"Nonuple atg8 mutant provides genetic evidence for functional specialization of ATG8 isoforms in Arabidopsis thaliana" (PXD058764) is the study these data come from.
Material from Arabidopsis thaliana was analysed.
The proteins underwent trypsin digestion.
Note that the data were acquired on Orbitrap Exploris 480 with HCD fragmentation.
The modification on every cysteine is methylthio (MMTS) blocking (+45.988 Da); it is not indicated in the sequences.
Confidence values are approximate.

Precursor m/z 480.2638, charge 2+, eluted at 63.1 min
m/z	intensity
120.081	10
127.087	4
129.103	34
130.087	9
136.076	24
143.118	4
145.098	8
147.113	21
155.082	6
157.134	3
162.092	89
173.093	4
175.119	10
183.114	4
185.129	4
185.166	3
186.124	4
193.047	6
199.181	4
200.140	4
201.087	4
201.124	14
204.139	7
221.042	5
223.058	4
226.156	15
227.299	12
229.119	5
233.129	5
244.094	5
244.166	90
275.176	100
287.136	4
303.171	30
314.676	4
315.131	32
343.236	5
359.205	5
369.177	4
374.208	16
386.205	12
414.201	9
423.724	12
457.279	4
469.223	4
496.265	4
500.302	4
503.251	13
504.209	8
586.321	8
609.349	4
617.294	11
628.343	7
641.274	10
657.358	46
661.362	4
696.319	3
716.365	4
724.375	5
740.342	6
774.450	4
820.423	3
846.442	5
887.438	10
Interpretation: [Delta:H(2)C(2)]-IYAENVPK
Certainty: 85%
Calculated monoisotopic mass: 958.5124 Da; Precursor mass error: +0.7 ppm; Bond coverage: 7 of 7; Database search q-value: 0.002; Measured neutral mass: 958.513 Da; Residues the ladder does not order: none
Marked peaks: y1-H2O = 129.10, y1-NH3 = 130.09, imm(Y) = 136.08, y1 = 147.11, internal AE-CO = 173.09, internal AE = 201.09, y2-H2O = 226.16, internal EN = 244.09, y2 = 244.17, a2 = 275.18, b2 = 303.17, internal AEN = 315.13, y3 = 343.24, b3 = 374.21, internal AENV = 414.20, y4 = 457.28, b4 = 503.25, y5 = 586.32, b5 = 617.29, y6 = 657.36, b6 = 716.37, y7 = 820.42